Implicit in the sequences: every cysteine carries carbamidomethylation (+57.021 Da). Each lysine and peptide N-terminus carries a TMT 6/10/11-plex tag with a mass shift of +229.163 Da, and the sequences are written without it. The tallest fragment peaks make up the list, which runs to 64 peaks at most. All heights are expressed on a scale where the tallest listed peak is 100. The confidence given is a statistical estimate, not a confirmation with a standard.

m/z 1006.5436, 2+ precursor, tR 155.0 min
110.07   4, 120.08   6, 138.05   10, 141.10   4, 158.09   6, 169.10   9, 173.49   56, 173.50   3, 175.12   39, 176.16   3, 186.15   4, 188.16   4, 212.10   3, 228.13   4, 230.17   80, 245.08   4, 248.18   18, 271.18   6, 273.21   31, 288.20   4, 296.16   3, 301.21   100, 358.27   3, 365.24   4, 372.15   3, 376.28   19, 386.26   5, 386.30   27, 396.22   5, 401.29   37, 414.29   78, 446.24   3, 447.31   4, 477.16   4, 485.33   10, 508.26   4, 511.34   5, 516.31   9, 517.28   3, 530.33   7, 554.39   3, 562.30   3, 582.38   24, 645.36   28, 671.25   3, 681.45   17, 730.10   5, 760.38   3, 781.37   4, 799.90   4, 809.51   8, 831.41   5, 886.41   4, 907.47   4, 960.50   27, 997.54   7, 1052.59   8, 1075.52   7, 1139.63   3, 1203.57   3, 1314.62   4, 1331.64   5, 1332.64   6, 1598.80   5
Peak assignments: 175.12 y1 +R, 288.20 y2 +I, 401.29 y3 +L, 516.31 y4 +D, 645.36 y5 +E, 760.38 y6 +D, 960.50 y8 +SL, 1075.52 y9 +D, 1331.64 y11 +QQ, 1598.80 y14 +PAV, 799.90 y14^2, 301.21 b1 +A, 414.29 b2 +L, 511.34 b3 +P, 582.38 b4 +A, 681.45 b5 +V, 809.51 b6 +Q, 1052.59 b8 +QD, 1139.63 b9 +S, 158.09 y1-NH3, 271.18 y2-NH3, 1314.62 y11-NH3, 273.21 a1, 386.30 a2, 554.39 a4, 997.54 parent-H2O^2, 141.10 int(PA-CO), 169.10 int(PA), 228.13 int(VQ), 245.08 int(DE), 372.15 int(QQD), 396.22 int(PAVQ), 230.17 intact tag, 1332.64 y11 13C
Peptide call: ALPAVQQDSLDEDLIR
Confidence in the match: near certain, 99%
Modified residues: only the fixed ones; Chemical formula: C84[13C]4H147N22[15N]O30; Calculated monoisotopic mass: 2011.0789 Da; Precursor error: -3.1 ppm; Intensity explained: 74%; Backbone bonds with an ion: 15 of 15; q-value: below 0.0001; Source protein: Ubiquitin-like modifier-activating enzyme 1 (UBA1, A0A0B8RZ10); Organism: Sus scrofa

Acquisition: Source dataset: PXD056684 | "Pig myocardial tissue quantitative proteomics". Organism of origin: Sus scrofa domesticus. Protein digestion was performed with trypsin. MS2 spectra: HCD, acquired on Orbitrap Fusion.